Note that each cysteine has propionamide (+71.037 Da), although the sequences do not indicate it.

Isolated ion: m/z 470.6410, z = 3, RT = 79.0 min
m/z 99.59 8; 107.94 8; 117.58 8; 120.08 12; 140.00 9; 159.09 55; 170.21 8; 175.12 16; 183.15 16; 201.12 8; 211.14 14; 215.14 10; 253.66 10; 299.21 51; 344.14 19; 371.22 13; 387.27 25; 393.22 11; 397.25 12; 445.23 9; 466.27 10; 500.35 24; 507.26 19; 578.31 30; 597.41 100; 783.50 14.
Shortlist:
1. ISITLVSVPLIVR: almost certain, 99%
Modified residues: none; Elemental formula: C66H120N16O17; Bonds covered: 6 of 12; Stretches of unproven order: I1-S2, I3-V6, S7-V8, I11-V12
Labelled peaks:
ion	m/z
y1	175.12
int PL-28	183.15
b2	201.12
int PL	211.14
int IT	215.14
y5^2	299.21
y3	387.27
b4-18	397.25
y4	500.35
y5	597.41
y7	783.50

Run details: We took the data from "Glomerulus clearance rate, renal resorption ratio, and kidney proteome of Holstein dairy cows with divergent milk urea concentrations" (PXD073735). Origin (species): Bos taurus. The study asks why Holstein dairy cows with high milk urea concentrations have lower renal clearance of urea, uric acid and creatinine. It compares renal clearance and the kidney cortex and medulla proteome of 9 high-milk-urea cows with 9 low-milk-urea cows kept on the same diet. For digestion, trypsin was used. The experiment used Q Exactive HF as its mass spectrometer.